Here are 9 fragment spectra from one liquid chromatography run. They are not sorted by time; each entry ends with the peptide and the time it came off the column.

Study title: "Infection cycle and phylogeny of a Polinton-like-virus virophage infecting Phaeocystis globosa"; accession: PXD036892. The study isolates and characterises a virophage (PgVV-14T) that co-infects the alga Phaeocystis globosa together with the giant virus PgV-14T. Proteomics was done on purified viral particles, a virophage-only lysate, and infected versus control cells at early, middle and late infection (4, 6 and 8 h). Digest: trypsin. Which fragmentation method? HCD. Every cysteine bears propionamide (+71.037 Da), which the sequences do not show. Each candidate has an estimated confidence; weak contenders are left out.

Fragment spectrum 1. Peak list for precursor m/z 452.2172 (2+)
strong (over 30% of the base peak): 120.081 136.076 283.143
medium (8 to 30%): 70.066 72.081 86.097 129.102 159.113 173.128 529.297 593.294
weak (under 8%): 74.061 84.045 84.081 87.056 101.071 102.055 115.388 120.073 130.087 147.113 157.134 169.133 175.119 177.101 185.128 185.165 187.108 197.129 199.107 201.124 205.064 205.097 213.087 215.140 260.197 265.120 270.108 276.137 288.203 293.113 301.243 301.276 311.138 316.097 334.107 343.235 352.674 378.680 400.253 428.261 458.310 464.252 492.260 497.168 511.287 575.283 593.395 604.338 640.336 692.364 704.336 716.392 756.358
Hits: {"FYEGM[+15.9949]LK": "secure"}
Fragment annotation: 84.045 imm(E-H2O); 84.081 imm(K-NH3); 86.097 imm(L/I); 102.055 imm(E); 120.081 imm(F); 129.102 y1-H2O; 130.087 y1-NH3; 136.076 imm(Y); 147.113 y1; 205.064 int(GM[+15.9949]); 260.197 y2; 283.143 a2; 293.113 int(YE); 311.138 b2; 316.097 int(EGM[+15.9949]-H2O); 334.107 int(EGM[+15.9949]); 343.235 y3-CH4SO; 378.680 y6²⁺; 400.253 y4-CH4SO; 464.252 y4; 497.168 int(YEGM[+15.9949]); 529.297 y5-CH4SO; 575.283 y5-H2O; 593.294 y5; 692.364 y6-CH4SO; 756.358 y6
Retention time: 34.5 min

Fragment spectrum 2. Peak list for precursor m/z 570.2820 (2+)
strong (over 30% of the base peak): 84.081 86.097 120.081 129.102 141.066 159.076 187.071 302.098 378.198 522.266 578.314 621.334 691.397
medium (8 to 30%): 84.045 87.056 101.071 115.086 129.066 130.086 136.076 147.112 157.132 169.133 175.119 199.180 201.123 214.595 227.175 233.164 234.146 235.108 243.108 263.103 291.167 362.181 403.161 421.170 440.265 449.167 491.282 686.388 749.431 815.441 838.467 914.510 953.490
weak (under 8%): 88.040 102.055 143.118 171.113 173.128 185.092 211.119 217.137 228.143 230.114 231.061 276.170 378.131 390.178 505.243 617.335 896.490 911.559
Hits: {"ADDFISISGSK": "secure"}
Fragment annotation: 84.081 imm(K-NH3); 86.097 imm(L/I); 88.040 imm(D); 120.081 imm(F); 129.102 y1-H2O; 130.086 y1-NH3; 147.112 y1; 159.076 a2; 173.128 int(IS-CO); 187.071 b2; 201.123 int(IS); 231.061 int(DD); 234.146 y2; 235.108 int(DF-CO); 263.103 int(DF); 291.167 y3; 302.098 b3; 378.131 int(DDF); 378.198 y4; 421.170 a4; 449.167 b4; 491.282 y5; 578.314 y6; 691.397 y7; 838.467 y8; 953.490 y9
Retention time: 60.2 min

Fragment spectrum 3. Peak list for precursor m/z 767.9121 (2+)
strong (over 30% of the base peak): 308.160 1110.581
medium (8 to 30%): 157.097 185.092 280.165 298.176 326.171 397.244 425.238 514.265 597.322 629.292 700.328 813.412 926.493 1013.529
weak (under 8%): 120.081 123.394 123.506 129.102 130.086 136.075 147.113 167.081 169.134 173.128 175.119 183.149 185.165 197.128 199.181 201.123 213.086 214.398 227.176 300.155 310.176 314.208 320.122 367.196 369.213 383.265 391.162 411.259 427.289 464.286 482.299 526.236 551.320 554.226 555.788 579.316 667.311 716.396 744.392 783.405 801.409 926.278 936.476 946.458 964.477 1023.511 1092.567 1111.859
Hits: {"[-17.0265]-QTIVPSLIADFGYK": "secure"}
Fragment annotation: 120.081 imm(F); 129.102 y1-H2O; 130.086 y1-NH3; 136.075 imm(Y); 147.113 y1; 169.134 int(VP-CO); 173.128 int(SL-CO); 185.092 a2; 197.128 int(VP); 199.181 int(LI-CO); 201.123 int(SL); 213.086 b2; 227.176 int(LI); 298.176 a3; 300.155 int(IAD); 308.160 b3-H2O; 310.176 y2; 314.208 int(TIV); 320.122 int(DFG); 326.171 b3; 367.196 y3; 391.162 int(ADFG); 397.244 a4; 411.259 int(TIVP); 425.238 b4; 482.299 int(PSLIA); 514.265 y4; 555.788 y10²⁺; 597.322 int(PSLIAD); 629.292 y5; 700.328 y6; 813.412 y7; 926.493 y8; 1013.529 y9; 1092.567 y10-H2O; 1110.581 y10
Retention time: 134.1 min

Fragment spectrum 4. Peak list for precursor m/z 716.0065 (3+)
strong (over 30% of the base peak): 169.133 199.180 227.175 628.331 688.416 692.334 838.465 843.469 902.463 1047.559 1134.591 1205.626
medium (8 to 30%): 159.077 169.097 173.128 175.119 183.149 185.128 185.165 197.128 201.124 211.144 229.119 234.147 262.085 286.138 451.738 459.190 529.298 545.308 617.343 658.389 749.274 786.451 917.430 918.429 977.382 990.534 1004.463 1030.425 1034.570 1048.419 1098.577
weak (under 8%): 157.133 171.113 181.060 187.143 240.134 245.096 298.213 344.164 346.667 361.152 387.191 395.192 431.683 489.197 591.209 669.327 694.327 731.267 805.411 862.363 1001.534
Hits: {"NM[+15.9949]VDDTGLDAPVPLPM[+15.9949]VDSK": "secure"}
Fragment annotation: 234.147 y2; 262.085 b2; 286.138 int(GLD); 344.164 int(PM[+15.9949]V); 346.667 y6²⁺; 361.152 b3; 451.738 y8²⁺; 459.190 int(PM[+15.9949]VD); 591.209 b5; 628.331 y6-CH4SO; 669.327 int(PLPM[+15.9949]VD); 692.334 y6; 731.267 b7-H2O; 749.274 b7; 805.411 y7; 838.465 y8-CH4SO; 862.363 b8; 902.463 y8; 977.382 b9; 1001.534 y9; 1030.425 b10-H2O; 1048.419 b10; 1098.577 y10
Retention time: 95.2 min

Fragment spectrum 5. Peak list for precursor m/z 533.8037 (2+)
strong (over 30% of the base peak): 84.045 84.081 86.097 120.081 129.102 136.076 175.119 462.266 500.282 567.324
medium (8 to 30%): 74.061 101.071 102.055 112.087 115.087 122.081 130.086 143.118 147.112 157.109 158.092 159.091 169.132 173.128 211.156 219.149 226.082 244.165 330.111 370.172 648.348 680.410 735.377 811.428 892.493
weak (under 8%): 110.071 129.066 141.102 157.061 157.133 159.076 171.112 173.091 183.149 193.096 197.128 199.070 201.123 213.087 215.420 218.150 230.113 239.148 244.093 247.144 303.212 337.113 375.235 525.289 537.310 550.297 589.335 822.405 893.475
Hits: {"RVPVDLPDR": "secure"}
Fragment annotation: 86.097 imm(L/I); 112.087 imm(R-NH3); 157.109 y1-H2O; 158.092 y1-NH3; 175.119 y1; 239.148 b2-NH3; 370.172 y3-NH3; 500.282 y4; 525.289 p-NH3²⁺; 550.297 b5-NH3; 567.324 b5; 680.410 b6; 811.428 y7; 892.493 b8; 893.475 y8-NH3
Retention time: 38.9 min

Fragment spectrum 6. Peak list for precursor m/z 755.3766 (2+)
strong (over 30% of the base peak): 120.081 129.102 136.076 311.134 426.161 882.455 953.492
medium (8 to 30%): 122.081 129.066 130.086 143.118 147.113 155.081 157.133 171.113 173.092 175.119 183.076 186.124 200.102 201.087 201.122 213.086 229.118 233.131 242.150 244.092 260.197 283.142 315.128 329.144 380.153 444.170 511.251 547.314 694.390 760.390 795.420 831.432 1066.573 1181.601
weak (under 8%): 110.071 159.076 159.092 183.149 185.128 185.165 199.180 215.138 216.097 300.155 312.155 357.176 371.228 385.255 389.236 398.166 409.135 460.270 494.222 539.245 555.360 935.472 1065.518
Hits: {"EAQDIASTFSAEIK": "secure"}
Fragment annotation: 120.081 imm(F); 129.102 y1-H2O; 130.086 y1-NH3; 147.113 y1; 157.133 int(IA-CO); 159.076 int(AS); 173.092 a2; 183.076 b2-H2O; 185.128 int(IA); 200.102 int(AQ); 201.087 b2; 201.122 int(DI-CO); 216.097 int(QD-CO); 229.118 int(DI); 244.092 int(QD); 260.197 y2; 300.155 int(DIA); 311.134 b3-H2O; 315.128 int(AQD); 329.144 b3; 357.176 int(QDI); 371.228 y3-H2O; 389.236 y3; 426.161 b4-H2O; 444.170 b4; 460.270 y4; 539.245 b5-H2O; 547.314 y5; 795.420 y7; 882.455 y8; 935.472 y9-H2O; 953.492 y9; 1066.573 y10; 1181.601 y11
Retention time: 91.0 min

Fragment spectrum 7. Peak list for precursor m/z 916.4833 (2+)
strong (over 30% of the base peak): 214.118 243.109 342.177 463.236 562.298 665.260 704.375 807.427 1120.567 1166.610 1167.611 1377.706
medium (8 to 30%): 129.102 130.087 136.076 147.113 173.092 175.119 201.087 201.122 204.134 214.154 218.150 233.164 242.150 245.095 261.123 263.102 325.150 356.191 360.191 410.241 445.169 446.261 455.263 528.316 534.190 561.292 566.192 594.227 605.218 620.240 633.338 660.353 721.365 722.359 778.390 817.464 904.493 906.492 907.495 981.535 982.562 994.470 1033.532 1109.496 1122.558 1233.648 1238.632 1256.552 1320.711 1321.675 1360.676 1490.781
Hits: {"VNQIGSISESIAAVNMAK": "secure"}
Fragment annotation: 129.102 y1-H2O; 130.087 y1-NH3; 147.113 y1; 201.122 y2-NH3; 214.118 b2; 214.154 int(QI-CO); 218.150 y2; 242.150 int(QI); 243.109 int(NQ); 325.150 b3-NH3; 342.177 b3; 356.191 int(NQI); 455.263 b4; 463.236 y4; 562.298 y5; 633.338 y6; 704.375 y7; 817.464 y8; 904.493 y9; 1033.532 y10; 1120.567 y11; 1233.648 y12; 1360.676 y14-NH3; 1377.706 y14; 1490.781 y15
Retention time: 106.9 min

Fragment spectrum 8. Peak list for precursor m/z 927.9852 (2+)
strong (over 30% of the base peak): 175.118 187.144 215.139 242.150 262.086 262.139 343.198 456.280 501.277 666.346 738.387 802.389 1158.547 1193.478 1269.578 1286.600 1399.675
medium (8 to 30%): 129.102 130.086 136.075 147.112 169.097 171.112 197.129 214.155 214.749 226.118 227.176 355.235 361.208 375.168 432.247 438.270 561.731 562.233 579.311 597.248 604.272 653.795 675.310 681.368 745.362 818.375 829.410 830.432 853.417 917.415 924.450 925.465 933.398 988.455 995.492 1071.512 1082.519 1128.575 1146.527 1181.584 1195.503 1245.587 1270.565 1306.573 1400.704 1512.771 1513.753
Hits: {"TIQLLQSNQYSFAVDK": "secure"}
Fragment annotation: 129.102 y1-H2O; 130.086 y1-NH3; 136.075 imm(Y); 147.112 y1; 171.112 int(AV); 187.144 a2; 197.129 b2-H2O; 214.155 int(IQ-CO); 215.139 b2; 227.176 int(LL); 242.150 int(IQ); 262.139 y2; 343.198 b3; 355.235 int(IQL); 361.208 y3; 432.247 y4; 438.270 b4-H2O; 456.280 b4; 579.311 y5; 666.346 y6; 829.410 y7; 1071.512 y9; 1158.547 y10; 1269.578 y11-NH3; 1286.600 y11; 1399.675 y12; 1512.771 y13
Retention time: 103.7 min

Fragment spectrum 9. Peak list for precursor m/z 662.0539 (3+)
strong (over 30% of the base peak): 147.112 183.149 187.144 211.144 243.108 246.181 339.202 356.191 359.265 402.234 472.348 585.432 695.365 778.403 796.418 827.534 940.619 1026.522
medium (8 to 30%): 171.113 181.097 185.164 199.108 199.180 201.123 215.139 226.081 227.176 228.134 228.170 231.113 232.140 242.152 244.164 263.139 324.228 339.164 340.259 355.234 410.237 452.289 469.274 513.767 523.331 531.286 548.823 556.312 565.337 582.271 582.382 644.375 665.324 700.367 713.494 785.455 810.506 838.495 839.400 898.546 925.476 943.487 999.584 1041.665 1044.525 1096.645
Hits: {"LPLQAGDTFTLNQILLVK": "secure"}
Fragment annotation: 147.112 y1; 183.149 a2; 187.144 int(TL-CO); 199.180 int(IL-CO); 211.144 b2; 215.139 int(TL); 227.176 int(IL); 228.134 int(LN); 228.170 y2-H2O; 242.152 int(LQ); 243.108 int(NQ); 246.181 y2; 324.228 b3; 339.202 int(PLQ); 340.259 int(ILL); 355.234 int(QIL); 356.191 int(LNQ); 359.265 y3; 410.237 int(PLQA); 452.289 b4; 469.274 int(LNQI); 472.348 y4; 585.432 y5; 695.365 b7; 713.494 y6; 778.403 b8-H2O; 796.418 b8; 810.506 y7-NH3; 827.534 y7; 925.476 b9-H2O; 940.619 y8; 943.487 b9; 1026.522 b10-H2O; 1041.665 y9; 1044.525 b10
Retention time: 132.8 min